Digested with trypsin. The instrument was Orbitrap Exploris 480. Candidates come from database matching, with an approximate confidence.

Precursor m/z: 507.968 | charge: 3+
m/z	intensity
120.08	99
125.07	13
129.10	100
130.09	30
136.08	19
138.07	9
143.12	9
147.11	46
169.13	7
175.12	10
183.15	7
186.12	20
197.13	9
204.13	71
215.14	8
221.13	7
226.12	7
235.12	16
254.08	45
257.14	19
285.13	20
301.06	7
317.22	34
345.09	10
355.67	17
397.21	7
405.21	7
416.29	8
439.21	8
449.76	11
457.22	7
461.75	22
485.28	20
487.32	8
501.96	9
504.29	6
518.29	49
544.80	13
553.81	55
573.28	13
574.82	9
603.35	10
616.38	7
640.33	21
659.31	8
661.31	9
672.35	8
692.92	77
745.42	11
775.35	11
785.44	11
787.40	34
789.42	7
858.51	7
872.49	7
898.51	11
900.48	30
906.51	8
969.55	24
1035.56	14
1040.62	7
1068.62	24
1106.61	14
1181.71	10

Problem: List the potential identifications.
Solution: HPGRFDVLLAVLGK
Match confidence: almost certain, 99%

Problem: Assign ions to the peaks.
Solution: y_1 (147.11), y_2 (204.13), y_3 (317.22), y_4 (416.29), y_5 (487.32), y_13^2+ (692.92), b_2 (235.12), b_6^2+ (355.67), b_7^2+ (405.21), b_8^2+ (461.75), b_9^2+ (518.29), b_10 (1106.61), b_10^2+ (553.81), b_11^2+ (603.35), y_1-H2O (129.10), y_1-NH3 (130.09), y_2-H2O (186.12), b_10-H2O^2+ (544.80), prec-H2O^3+ (501.96), PGRFD internal (573.28), PGRFDV internal (672.35), Imm-F (120.08)

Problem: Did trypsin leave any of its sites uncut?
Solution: Uncut after R4; total 1.